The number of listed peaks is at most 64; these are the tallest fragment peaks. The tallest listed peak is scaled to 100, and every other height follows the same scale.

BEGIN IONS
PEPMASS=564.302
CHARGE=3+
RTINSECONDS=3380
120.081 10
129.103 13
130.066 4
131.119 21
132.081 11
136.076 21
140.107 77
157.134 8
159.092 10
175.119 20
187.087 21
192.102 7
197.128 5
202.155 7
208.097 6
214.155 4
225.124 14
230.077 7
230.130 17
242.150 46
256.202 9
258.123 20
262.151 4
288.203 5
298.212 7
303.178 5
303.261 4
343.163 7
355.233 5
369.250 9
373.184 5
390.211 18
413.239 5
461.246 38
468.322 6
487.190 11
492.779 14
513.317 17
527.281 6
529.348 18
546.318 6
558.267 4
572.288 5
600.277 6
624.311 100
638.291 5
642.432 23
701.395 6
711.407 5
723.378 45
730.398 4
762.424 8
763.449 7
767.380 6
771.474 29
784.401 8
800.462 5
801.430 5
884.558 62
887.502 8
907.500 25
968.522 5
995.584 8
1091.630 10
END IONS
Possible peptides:
* AWNDIK(prop)K(prop)VYASQR (90%)
Modified residues: propionylation on K6 and propionylation on K7; Elemental formula: C77H119N21O22; Calculated monoisotopic mass: 1689.8839 Da; Bond coverage: 10 of 12; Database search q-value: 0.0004; From protein: Large ribosomal subunit protein uL4 (RPL4, P36578); Protein positions: 176-188; Taxon: Homo sapiens; Order not shown by the fragments: A1-W2, N3-D4
Assigned peaks:
y(1): 175.12
y(2): 303.18
y(3): 390.21
y(4): 461.25
y(5): 624.31
y(6): 723.38
y(7): 907.50
y(8): 1091.63
y(8)++: 546.32
b(2): 258.12
b(4): 487.19
b(5): 600.28
b(6): 784.40
b(7): 968.52
y(3)-NH3: 373.18
y(12)-H2O++: 801.43
b(6)-NH3: 767.38
a(2): 230.13
a(5): 572.29
internal ND: 230.08
internal IK(prop): 298.21
internal NDI: 343.16
internal K(prop)K(prop): 369.25
internal DIK(prop): 413.24
internal K(prop)K(prop)V: 468.32
internal NDIK(prop): 527.28
imm(Y): 136.08
imm(W): 159.09

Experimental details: The sample was obtained from Homo sapiens. The sample: strain: U2OS; material: cells (histone gel bands from total extract). Enzymatic digestion was performed using trypsin. The measurements used Q Exactive HF as the mass spectrometer and HCD for fragmentation.